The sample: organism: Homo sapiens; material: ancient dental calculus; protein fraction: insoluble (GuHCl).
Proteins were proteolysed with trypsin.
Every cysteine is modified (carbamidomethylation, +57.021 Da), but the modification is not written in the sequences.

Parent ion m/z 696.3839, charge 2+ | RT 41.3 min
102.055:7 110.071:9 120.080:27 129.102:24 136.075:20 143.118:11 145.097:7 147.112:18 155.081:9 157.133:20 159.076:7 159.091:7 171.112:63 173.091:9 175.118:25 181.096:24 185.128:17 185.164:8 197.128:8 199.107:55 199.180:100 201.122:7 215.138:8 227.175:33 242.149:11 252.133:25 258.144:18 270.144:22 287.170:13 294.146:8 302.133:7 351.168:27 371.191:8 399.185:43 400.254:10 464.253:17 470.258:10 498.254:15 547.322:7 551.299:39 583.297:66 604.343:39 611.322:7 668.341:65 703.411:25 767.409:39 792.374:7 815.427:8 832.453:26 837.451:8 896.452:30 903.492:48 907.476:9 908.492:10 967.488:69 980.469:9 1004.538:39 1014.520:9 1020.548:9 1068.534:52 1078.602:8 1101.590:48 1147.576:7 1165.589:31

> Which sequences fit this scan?
LLPTAEVGFLGM(ox)K
Confidence: 99%

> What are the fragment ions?
147.11: y1, 294.15: y2, 351.17: y3, 464.25: y4, 611.32: y5, 668.34: y6, 767.41: y7, 896.45: y8, 967.49: y9, 1068.53: y10, 1165.59: y11, 583.30: y11(2+), 227.18: b2, 129.10: y1-18, 287.17: y3-64, 400.25: y4-64, 547.32: y5-64, 604.34: y6-64, 703.41: y7-64, 832.45: y8-64, 903.49: y9-64, 1004.54: y10-64, 1101.59: y11-64, 1147.58: y11-18, 551.30: y11-64(2+), 199.18: a2, 143.12: internal-LG-28, 145.10: internal-TA-28, 155.08: internal-TA-18, 171.11: internal-LG, 173.09: internal-TA, 181.10: internal-PT-18, 199.11: internal-PT, 252.13: internal-PTA-18, 270.14: internal-PTA, 302.13: internal-TAE, 399.19: internal-PTAE, 498.25: internal-PTAEV, 102.06: E immonium, 120.08: F immonium